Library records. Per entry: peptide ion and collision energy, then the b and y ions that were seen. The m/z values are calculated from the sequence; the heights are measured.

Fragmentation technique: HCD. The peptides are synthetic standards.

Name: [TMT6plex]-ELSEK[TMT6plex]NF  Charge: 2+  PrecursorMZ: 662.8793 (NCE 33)
BEGIN PEAKS
359.213 100% b1
472.297 48% b2
523.318 51% b5(2+)
559.329 25% b3
580.340 76% b6(2+)
637.387 39% y3
688.371 53% b4
766.430 18% y4
853.462 47% y5
966.546 62% y6
END PEAKS

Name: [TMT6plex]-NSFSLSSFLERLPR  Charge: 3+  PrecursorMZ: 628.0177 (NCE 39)
BEGIN PEAKS
175.119 62% y1
271.182 100% y4(2+)
272.172 50% y2
344.213 25% b1
385.256 38% y3
431.245 38% b2
578.314 38% b3
652.870 12% y11(2+)
665.346 88% b4
749.399 25% b11(2+)
769.920 25% y13(2+)
778.430 25% b5
854.467 25% b13(2+)
865.462 25% b6
952.494 12% b7
END PEAKS

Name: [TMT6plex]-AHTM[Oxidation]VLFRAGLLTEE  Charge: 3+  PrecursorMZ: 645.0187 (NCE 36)
BEGIN PEAKS
148.060 68% y1
219.637 6% b2(2+)
270.161 22% b3(2+)
277.103 10% y2
301.207 32% b1
343.678 58% b4(2+)
378.151 10% y3
393.212 28% b5(2+)
438.266 41% b2
449.755 5% b6(2+)
523.289 3% b7(2+)
539.314 14% b3
601.339 11% b8(2+)
624.353 6% y11(2+)
665.369 34% b10(2+)
721.911 100% b11(2+)
778.453 55% b12(2+)
828.977 15% b13(2+)
893.498 7% b14(2+)
1035.547 15% y9
1148.631 5% y10
1247.699 6% y11
END PEAKS

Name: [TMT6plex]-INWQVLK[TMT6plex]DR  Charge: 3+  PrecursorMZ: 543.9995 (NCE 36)
BEGIN PEAKS
175.119 100% y1
343.254 17% b1
457.297 33% b2
643.377 17% b3
644.372 42% y8(2+)
670.926 8% b7(2+)
728.440 92% b8(2+)
760.488 8% y4
771.435 25% b4
859.556 8% y5
870.503 17% b5
END PEAKS

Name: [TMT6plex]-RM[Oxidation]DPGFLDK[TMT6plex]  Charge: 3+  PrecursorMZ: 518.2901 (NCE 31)
BEGIN PEAKS
324.670 100% b3(2+)
376.276 10% y1
453.268 2% y6(2+)
475.242 2% b6(2+)
491.303 9% y2
531.784 1% b7(2+)
589.297 2% b8(2+)
604.387 6% y3
648.334 3% b3
751.455 2% y4
808.477 1% y5
905.529 62% y6
END PEAKS

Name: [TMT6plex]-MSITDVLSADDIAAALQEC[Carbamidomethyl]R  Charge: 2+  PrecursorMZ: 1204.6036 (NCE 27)
BEGIN PEAKS
175.119 11% y1
335.150 25% y2
361.211 29% b1
448.243 17% b2
464.192 10% y3
561.327 33% b3
592.251 14% y4
662.374 19% b4
705.335 11% y5
776.372 19% y6
777.401 100% b5
847.409 16% y7
876.470 46% b6
918.446 21% y8
989.554 47% b7
1024.502 6% y19(2+)
1031.530 39% y9
1076.586 13% b8
1146.557 34% y10
1261.584 12% y11
1262.650 36% b10
1332.621 10% y12
1377.677 16% b11
1419.653 15% y13
1490.761 7% b12
1532.737 12% y14
1561.798 5% b13
1631.806 16% y15
1632.835 18% b14
1847.880 4% y17
END PEAKS

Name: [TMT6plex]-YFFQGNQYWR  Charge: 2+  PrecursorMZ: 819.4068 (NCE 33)
BEGIN PEAKS
175.119 74% y1
361.198 17% y2
393.234 100% b1
524.262 11% y3
540.302 61% b2
549.759 2% y8(2+)
652.320 8% y4
687.370 43% b3
766.363 4% y5
815.429 39% b4
823.385 35% y6
872.450 17% b5
951.443 22% y7
986.493 20% b6
1098.512 31% y8
1114.552 29% b7
1245.580 53% y9
1277.615 17% b8
1463.695 9% b9
END PEAKS

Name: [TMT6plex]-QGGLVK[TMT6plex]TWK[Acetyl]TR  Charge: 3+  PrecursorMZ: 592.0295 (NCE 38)
BEGIN PEAKS
175.119 100% y1
276.167 14% y2
358.229 70% b1
415.250 15% b2
446.272 15% y3
472.272 24% b3
521.345 85% b6(2+)
545.832 15% y6(2+)
571.869 74% b7(2+)
585.356 42% b4
595.366 16% y7(2+)
632.352 17% y4
651.908 10% y8(2+)
664.908 49% b8(2+)
680.419 20% y9(2+)
684.424 19% b5
708.930 93% y10(2+)
733.399 24% y5
749.961 38% b9(2+)
800.485 59% b10(2+)
1090.657 7% y6
1189.725 5% y7
1416.852 5% y10
END PEAKS

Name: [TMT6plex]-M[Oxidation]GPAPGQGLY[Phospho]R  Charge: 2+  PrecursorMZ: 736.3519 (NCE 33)
BEGIN PEAKS
175.119 42% y1
377.206 56% b1
418.149 9% y2
434.227 23% b2
588.254 23% y4
602.317 71% b4
756.391 5% b6
773.334 10% y6
870.387 100% y7
884.450 21% b7
941.424 12% y8
1038.477 38% y9
1054.555 11% b9
1095.498 65% y10
1297.585 11% b10
END PEAKS

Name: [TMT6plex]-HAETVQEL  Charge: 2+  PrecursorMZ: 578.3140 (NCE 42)
BEGIN PEAKS
132.102 32% y1
261.145 2% y2
334.682 43% b4(2+)
367.229 63% b1
384.216 3% b5(2+)
438.266 40% b2
488.271 7% y4
567.309 82% b3
668.357 100% b4
767.425 26% b5
895.484 9% b6
END PEAKS

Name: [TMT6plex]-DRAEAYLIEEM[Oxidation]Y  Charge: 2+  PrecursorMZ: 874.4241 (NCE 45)
BEGIN PEAKS
182.081 25% y1
329.117 11% y2
345.197 24% b1
468.243 100% b6(2+)
501.298 16% b2
524.785 71% b7(2+)
572.335 5% b3
581.327 20% b8(2+)
645.848 16% b9(2+)
701.378 29% b4
710.370 4% b10(2+)
772.415 27% b5
935.478 48% b6
1048.562 29% b7
1161.646 5% b8
1290.689 3% b9
END PEAKS

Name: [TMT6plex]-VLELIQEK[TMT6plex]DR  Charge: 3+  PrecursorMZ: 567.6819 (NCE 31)
BEGIN PEAKS
175.119 66% y1
290.146 2% y2
324.206 16% y3(2+)
329.239 12% b1
388.727 2% y4(2+)
442.323 5% b2
452.756 3% y5(2+)
509.298 2% y6(2+)
565.840 23% y7(2+)
571.365 23% b3
630.361 8% y8(2+)
647.404 2% y3
684.449 29% b4
686.904 24% y9(2+)
706.450 6% b8(2+)
763.963 100% b9(2+)
776.446 2% y4
797.533 10% b5
904.505 4% y5
925.592 2% b6
1017.589 1% y6
1054.635 4% b7
1372.800 2% y9
END PEAKS

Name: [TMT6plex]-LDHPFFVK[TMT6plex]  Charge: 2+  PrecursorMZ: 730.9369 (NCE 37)
BEGIN PEAKS
343.254 82% b1
376.276 81% y1
458.281 100% b2
475.344 20% y2
595.340 42% b3
622.413 21% y3
769.481 14% y4
839.461 7% b5
866.534 58% y5
986.530 8% b6
1003.593 7% y6
1085.598 6% b7
1118.620 6% y7
END PEAKS

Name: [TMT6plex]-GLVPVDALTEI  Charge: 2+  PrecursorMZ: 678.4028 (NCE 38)
BEGIN PEAKS
132.102 2% y1
261.145 1% y2
287.192 1% b1
362.192 2% y3
400.276 17% b2
499.344 100% b3
596.397 2% b4
695.465 12% b5
810.492 49% b6
881.529 39% b7
994.613 6% b8
END PEAKS